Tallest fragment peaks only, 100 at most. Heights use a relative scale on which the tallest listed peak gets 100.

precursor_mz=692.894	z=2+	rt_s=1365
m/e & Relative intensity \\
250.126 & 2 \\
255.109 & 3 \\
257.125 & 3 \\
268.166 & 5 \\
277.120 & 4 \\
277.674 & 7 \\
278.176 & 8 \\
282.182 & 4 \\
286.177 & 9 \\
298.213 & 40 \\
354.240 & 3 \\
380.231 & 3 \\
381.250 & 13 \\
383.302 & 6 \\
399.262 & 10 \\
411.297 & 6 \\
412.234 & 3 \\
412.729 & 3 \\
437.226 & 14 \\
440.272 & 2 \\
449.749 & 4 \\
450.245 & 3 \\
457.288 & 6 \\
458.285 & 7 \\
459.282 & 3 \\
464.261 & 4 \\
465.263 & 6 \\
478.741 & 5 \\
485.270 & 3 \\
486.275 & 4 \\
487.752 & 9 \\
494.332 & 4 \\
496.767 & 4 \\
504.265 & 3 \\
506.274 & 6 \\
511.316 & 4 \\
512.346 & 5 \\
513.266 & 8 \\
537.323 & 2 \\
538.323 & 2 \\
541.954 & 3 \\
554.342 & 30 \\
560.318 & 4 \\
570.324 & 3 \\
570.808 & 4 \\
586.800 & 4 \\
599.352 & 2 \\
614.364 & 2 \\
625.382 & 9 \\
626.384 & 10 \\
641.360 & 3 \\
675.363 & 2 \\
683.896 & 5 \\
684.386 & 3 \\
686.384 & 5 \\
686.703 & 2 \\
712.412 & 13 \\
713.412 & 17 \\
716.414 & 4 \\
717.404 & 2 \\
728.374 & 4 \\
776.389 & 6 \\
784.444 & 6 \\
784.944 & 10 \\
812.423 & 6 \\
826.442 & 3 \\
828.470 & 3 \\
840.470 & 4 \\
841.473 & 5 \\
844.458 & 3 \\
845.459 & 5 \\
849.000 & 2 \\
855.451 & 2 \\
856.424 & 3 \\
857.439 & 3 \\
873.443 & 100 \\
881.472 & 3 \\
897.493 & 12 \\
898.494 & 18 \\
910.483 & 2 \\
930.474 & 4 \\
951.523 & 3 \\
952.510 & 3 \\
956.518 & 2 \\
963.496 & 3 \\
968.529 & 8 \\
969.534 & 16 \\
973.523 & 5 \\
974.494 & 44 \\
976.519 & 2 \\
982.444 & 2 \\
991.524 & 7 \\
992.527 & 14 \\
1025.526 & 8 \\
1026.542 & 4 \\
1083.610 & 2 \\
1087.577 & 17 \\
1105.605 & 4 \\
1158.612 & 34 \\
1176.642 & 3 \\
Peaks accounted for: 560.32 y5 | 776.39 y7 +SE | 873.44 y8 +P | 437.23 y8++ | 974.49 y9 +T | 487.75 y9++ | 1087.58 y10 +L | 1158.61 y11 +A | 298.21 b3 +IIA | 411.30 b4 +L | 512.35 b5 +T | 856.42 y8-NH3 | 478.74 y9-H2O++ | 570.81 y11-H2O++ | 494.33 b5-H2O | 383.30 a4 | 683.90 parent-H2O++ | 684.39 parent-NH3++ | 268.17 ALT-H2O internal | 286.18 ALT internal | 399.26 IALT internal
First choice: IIALTPSETAVNR
Match confidence: 0.99
Modifications: none
Formula: C60H105N17O20
Monoisotopic mass: 1383.7722 Da
Share of listed intensity explained: 44%
Bonds covered: 6 of 12
Protein's organism: Myxococcus xanthus
Precursor neutral mass: 1383.773 Da
Probable co-eluting peptide: EFTKPIAGFIAGQSAPPGKR, 3+, precursor 691.38. Ions: 277.12 b2 | 457.29 y4 | 554.34 y5 | 625.38 y6 | 712.41 y7 | 840.47 y8 | 844.46 b8 | 897.49 y9 | 968.53 y10 | 991.52 b9

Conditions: Sample organism: Myxococcus xanthus DK 1622. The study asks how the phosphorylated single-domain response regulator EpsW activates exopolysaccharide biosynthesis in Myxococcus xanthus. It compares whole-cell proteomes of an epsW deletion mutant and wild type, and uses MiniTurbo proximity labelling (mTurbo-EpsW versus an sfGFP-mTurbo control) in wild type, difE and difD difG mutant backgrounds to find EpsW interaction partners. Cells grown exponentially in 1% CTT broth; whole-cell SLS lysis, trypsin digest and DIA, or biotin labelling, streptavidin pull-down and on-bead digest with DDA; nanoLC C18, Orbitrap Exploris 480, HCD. Peptides were produced with trypsin as the protease. MS2 spectra: HCD, acquired on Orbitrap Exploris 480.